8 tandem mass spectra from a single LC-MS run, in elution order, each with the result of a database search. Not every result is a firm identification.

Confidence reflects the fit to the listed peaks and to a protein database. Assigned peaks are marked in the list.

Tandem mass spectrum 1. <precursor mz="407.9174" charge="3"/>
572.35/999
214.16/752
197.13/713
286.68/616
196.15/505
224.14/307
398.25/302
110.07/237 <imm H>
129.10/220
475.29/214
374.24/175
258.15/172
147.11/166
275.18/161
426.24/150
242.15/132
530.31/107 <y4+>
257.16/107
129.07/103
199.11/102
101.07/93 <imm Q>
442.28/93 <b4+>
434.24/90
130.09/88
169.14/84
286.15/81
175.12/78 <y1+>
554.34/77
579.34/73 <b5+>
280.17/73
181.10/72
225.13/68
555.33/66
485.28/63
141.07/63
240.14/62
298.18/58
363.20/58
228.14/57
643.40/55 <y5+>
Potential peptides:
1. RLTAHINQLR (0.90)

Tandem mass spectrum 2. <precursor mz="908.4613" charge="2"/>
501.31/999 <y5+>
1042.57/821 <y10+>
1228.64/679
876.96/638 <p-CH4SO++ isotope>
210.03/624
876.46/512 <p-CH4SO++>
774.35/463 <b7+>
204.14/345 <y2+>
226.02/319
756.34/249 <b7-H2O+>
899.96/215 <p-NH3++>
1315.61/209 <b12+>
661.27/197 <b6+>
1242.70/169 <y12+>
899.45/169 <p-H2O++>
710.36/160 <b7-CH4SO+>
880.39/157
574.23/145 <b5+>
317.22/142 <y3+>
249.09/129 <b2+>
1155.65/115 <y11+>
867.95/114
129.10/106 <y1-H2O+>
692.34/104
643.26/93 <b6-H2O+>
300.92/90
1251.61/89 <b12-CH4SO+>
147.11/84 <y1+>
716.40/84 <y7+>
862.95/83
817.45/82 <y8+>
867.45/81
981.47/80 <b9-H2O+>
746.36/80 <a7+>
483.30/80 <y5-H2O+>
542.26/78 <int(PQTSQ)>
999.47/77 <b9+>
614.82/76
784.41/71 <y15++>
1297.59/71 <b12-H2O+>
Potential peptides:
1. M[Oxidation]TTSHSLPQTSQPSIGK (0.99)

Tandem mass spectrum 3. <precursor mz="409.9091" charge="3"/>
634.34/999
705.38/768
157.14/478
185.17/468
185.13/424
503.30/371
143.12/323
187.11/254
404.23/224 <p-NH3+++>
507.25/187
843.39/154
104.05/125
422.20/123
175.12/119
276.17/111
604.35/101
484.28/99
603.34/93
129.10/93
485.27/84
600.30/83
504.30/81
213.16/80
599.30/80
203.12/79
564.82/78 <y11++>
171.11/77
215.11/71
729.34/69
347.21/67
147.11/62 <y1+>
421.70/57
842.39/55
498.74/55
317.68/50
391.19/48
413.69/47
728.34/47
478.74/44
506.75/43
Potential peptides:
1. VTDEGLKGPIAK (0.60)

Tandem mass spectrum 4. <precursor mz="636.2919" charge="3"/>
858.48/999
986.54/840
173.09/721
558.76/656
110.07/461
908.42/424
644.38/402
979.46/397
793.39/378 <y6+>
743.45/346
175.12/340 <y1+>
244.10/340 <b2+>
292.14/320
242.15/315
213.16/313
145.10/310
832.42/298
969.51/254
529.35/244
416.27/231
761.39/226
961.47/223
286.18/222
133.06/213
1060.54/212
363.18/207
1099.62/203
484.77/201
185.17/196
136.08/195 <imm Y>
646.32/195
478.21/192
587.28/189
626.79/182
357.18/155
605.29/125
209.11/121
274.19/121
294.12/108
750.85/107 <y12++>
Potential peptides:
1. DQYYNMGEILKDDM[Oxidation]R (0.85)

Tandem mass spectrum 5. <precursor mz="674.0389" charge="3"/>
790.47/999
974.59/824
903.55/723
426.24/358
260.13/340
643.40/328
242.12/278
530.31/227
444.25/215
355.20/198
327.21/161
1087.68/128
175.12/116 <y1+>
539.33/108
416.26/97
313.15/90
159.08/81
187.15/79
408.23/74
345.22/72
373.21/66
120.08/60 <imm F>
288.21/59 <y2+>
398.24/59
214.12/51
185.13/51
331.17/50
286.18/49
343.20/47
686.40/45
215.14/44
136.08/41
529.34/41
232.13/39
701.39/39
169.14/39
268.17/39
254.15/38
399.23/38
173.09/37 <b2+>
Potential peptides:
1. ATFDALTSLKDAEQVAALR (0.90)
Further peaks fit a co-eluting peptide: TGTIAIFINQIR (2+, m/z 673.90): b2+ 159.08, b3+ 260.13, b4+ 373.21, b5+ 444.25, y4+ 530.31, y5+ 643.40, y6+ 790.47, y7+ 903.55, y8+ 974.59, y9+ 1087.68

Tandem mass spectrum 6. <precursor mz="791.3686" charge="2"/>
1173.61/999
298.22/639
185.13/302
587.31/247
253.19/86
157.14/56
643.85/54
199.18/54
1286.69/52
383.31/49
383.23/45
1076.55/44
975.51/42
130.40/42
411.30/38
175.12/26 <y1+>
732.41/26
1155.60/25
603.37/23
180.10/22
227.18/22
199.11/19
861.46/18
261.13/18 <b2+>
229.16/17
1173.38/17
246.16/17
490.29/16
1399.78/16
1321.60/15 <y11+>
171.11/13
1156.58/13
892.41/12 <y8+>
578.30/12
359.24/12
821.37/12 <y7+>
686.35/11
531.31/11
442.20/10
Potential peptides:
1. IM[Oxidation]WGWAGMMTPER (0.90)

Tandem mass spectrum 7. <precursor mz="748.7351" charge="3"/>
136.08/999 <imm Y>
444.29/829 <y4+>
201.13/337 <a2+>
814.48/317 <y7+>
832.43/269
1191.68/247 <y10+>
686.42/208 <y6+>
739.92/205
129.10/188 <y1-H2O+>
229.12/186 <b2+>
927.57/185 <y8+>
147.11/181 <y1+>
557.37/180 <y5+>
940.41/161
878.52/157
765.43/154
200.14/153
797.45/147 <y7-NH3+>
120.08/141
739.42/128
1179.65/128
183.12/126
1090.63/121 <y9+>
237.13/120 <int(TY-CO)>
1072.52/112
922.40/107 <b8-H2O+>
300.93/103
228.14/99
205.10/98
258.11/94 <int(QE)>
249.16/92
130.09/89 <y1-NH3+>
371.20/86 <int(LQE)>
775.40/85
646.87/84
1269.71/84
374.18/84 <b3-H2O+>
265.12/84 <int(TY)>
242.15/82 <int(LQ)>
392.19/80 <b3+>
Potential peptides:
1. EVYYEANAITYLQELPSIK (0.90)

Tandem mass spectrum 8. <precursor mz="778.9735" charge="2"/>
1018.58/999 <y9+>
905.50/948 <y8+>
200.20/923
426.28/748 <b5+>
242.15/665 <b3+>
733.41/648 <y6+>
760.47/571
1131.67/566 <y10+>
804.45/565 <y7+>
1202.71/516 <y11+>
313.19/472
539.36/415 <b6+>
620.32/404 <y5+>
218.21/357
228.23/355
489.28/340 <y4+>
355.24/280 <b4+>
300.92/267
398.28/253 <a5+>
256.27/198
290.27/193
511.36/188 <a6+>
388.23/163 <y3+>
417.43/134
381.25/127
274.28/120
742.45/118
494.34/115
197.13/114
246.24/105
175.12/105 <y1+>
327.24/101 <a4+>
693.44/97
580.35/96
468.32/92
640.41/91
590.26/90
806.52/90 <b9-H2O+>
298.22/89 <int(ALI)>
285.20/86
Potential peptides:
1. GALIAILTAIMTNVR (0.99)

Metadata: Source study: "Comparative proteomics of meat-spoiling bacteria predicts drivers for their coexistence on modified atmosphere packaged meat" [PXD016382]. Recorded for this sample: material: bacterial cells; medium: meat simulation medium; time: exponential growth phase. Digestion protease: trypsin. Instrument and fragmentation method: Q Exactive HF-X, HCD.